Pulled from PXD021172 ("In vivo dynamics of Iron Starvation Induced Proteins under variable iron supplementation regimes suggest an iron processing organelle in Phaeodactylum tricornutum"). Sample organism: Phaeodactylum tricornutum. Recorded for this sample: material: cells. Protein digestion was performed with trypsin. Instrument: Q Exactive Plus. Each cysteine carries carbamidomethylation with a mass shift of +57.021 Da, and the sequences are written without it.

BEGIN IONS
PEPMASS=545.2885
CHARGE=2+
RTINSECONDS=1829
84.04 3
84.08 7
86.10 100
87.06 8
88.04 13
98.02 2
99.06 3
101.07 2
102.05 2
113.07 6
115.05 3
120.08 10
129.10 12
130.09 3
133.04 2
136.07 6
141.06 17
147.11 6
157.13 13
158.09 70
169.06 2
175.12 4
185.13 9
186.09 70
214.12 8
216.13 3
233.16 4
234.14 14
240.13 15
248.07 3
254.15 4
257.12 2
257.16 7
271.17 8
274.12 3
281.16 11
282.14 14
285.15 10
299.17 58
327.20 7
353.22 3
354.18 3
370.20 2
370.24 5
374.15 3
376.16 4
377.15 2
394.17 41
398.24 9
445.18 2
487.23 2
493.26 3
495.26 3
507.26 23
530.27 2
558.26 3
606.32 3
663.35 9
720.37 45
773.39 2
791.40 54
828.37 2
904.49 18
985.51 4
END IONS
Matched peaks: 147.11: y1+ +K, 234.14: y2+ +S, 394.17: y3+ +C, 507.26: y4+ +L, 606.32: y5+ +V, 663.35: y6+ +G, 720.37: y7+ +G, 791.40: y8+ +A, 904.49: y9+ +L, 186.09: b2+ +NA, 299.17: b3+ +L, 370.20: b4+ +A, 129.10: y1-H2O+, 130.09: y1-NH3+, 216.13: y2-H2O+, 376.16: y3-H2O+, 377.15: y3-NH3+, 773.39: y8-H2O+, 169.06: b2-NH3+, 281.16: b3-H2O+, 282.14: b3-NH3+, 87.06: a1+, 158.09: a2+, 271.17: a3+, 115.05: int. GG, 157.13: int. AL-CO, 185.13: int. AL, 214.12: int. GGV, 248.07: int. CS, 274.12: int. LC, 285.15: int. AGGV, 327.20: int. GGVL, 84.08: imm(K-NH3), 86.10: imm(L/I), 133.04: imm(C(cam))
Matches:
- NALAGGVLCSK, firm
Elemental formula: C45H80N14O15S | Precursor error: -2.2 ppm | Matched intensity: 82% | Bonds covered: 9 of 10 | Taxon: Phaeodactylum tricornutum